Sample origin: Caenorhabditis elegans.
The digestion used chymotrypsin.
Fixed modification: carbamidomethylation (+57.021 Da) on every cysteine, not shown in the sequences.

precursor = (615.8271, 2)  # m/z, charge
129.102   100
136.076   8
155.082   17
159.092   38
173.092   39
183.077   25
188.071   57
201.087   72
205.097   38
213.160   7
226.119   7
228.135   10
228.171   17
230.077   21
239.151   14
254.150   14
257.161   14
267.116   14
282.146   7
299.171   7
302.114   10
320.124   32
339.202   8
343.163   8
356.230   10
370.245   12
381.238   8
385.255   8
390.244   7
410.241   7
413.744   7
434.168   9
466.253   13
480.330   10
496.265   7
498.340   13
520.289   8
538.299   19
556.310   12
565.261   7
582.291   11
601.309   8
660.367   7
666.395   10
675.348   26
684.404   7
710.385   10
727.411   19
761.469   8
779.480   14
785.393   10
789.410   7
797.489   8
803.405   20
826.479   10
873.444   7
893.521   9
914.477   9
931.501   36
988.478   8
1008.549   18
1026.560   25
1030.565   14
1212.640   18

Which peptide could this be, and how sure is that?
EAVKQKINDW
Confidence: almost certain, 99%

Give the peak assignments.
- y1, 205.10
- y2, 320.12
- y3, 434.17
- y5, 675.35
- y6, 803.41
- y7, 931.50
- y7++, 466.25
- y8, 1030.57
- b2, 201.09
- b5, 556.31
- b6, 684.40
- b7, 797.49
- b9, 1026.56
- y2-H2O, 302.11
- y6-H2O, 785.39
- y7-NH3, 914.48
- b2-H2O, 183.08
- b3-H2O, 282.15
- b4-H2O, 410.24
- b5-H2O, 538.30
- b6-H2O, 666.40
- b7-H2O, 779.48
- b7-H2O++, 390.24
- b8-H2O, 893.52
- b9-H2O, 1008.55
- a2, 173.09
- internal IN, 228.14
- internal VK, 228.17
- internal ND, 230.08
- internal KQ, 257.16
- internal IND, 343.16
- internal VKQ, 356.23
- internal QKI, 370.25
- internal KQK, 385.26
- internal KQKI, 498.34
- imm(W), 159.09